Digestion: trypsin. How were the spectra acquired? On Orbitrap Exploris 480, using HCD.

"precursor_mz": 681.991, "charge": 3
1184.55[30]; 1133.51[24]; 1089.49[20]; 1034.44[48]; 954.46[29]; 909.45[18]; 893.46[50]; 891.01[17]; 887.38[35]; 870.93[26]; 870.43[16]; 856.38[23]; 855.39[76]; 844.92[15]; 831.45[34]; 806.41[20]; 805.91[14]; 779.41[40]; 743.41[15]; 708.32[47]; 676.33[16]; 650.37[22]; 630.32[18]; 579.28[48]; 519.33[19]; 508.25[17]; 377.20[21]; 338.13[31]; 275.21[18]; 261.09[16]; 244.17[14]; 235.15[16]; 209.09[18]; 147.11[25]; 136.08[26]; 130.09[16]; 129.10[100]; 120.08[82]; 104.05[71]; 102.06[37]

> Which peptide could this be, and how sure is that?
EPEMFRDFVNEMMIKK
Match probability: 0.90

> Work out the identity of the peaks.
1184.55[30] unknown; 1133.51[24] b9-H2O; 1089.49[20] unknown; 1034.44[48] b8-H2O; 954.46[29] unknown; 909.45[18] y14^2; 893.46[50] y7; 891.01[17] unknown; 887.38[35] b7-H2O; 870.93[26] unknown; 870.43[16] unknown; 856.38[23] unknown; 855.39[76] unknown; 844.92[15] y13^2; 831.45[34] unknown; 806.41[20] unknown; 805.91[14] unknown; 779.41[40] y6; 743.41[15] unknown; 708.32[47] unknown; 676.33[16] precursor-NH3^3; 650.37[22] y5; 630.32[18] unknown; 579.28[48] unknown; 519.33[19] y4; 508.25[17] unknown; 377.20[21] unknown; 338.13[31] b3-H2O; 275.21[18] y2; 261.09[16] int EM; 244.17[14] unknown; 235.15[16] unknown; 209.09[18] b2-H2O; 147.11[25] y1; 136.08[26] unknown; 130.09[16] y1-NH3; 129.10[100] y1-H2O; 120.08[82] immonium F; 104.05[71] immonium M; 102.06[37] a1
Probable second peptide in the scan: GDMENALKTEVFEAMTEK (3+), giving 377.20 (y3); 508.25 (y4); 579.28 (y5); 708.32 (y6); 855.39 (y7); 954.46 (y8); 1089.49 (b10); 1184.55 (y10)